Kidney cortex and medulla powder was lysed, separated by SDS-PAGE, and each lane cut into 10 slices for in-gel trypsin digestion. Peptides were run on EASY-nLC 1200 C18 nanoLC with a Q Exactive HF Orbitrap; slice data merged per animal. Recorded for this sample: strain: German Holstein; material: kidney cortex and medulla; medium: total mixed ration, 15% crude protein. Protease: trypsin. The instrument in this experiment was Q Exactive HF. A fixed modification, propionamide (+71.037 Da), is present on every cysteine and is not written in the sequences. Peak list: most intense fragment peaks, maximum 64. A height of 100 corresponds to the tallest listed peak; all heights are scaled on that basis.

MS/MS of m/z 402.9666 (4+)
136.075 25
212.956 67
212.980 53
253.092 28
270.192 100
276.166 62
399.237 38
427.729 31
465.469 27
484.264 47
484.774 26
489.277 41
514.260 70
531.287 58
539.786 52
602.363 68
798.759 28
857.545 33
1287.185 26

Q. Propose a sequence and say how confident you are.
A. RLEDQLDHLNVTR
Match confidence: 0.99

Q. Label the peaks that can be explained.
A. {"y2": 276.166, "y4": 489.277, "y5": 602.363, "y7++": 427.729, "y8++": 484.264, "b2": 270.192, "b3": 399.237, "b4": 514.260, "y9-NH3++": 539.786, "DH internal": 253.092}